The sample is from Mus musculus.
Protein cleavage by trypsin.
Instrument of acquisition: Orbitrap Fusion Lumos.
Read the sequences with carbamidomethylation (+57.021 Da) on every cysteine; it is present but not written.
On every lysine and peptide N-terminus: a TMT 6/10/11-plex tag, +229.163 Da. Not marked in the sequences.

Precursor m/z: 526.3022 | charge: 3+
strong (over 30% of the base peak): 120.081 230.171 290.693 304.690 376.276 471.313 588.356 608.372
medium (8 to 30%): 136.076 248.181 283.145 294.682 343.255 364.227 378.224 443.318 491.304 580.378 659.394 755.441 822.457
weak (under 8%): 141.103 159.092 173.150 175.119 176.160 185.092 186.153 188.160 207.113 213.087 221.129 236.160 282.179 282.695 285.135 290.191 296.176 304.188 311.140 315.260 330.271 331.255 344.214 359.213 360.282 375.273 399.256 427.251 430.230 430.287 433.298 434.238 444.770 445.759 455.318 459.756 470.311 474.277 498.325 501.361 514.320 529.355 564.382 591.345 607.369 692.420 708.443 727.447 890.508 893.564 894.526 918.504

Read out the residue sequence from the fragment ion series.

The 3+ precursor at m/z 526.3022 corresponds to a neutral mass of 1575.885 Da.

y ions, from the C-terminus, starting at water plus a proton (19.018):
y1 376.276: +357.258 = K(+229.16)
y2 491.304: +115.028 = D
y3 588.356: +97.052 = P
y4 659.394: +71.038 = A
y5 822.457: +163.063 = Y
Last y ion to whole peptide (MH+): 754.44 = an unresolved gap

The b-ion series, read from the N-terminus, with a start of 1.007 (one proton):
b1 343.255: +342.248 = L/I with the terminal +229.16
b2 471.313: +128.058 = Q
b3 608.372: +137.059 = H
b4 755.441: +147.069 = F
b5 918.504: +163.063 = Y

Matched to LQHFYAPDK, 1575.882 Da calc. The mass differences alone cannot distinguish L from I.

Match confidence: 99%
Peak labels:
| m/z | ion |
|---|---|
| 120.081 | imm. F |
| 136.076 | imm. Y |
| 185.092 | int(PD-CO) |
| 213.087 | int(PD) |
| 230.171 | cleaved tag |
| 283.145 | int(FY-CO) |
| 285.135 | int(HF) |
| 294.682 | y3 2+ |
| 296.176 | b3-NH3 2+ |
| 304.690 | b3 2+ |
| 311.140 | int(FY) |
| 315.260 | a1 |
| 343.255 | b1 |
| 376.276 | y1 |
| 378.224 | b4 2+ |
| 443.318 | a2 |
| 459.756 | b5 2+ |
| 471.313 | b2 |
| 474.277 | y2-NH3 |
| 491.304 | y2 |
| 580.378 | a3 |
| 588.356 | y3 |
| 591.345 | b3-NH3 |
| 608.372 | b3 |
| 659.394 | y4 |
| 727.447 | a4 |
| 755.441 | b4 |
| 822.457 | y5 |
| 890.508 | a5 |
| 918.504 | b5 |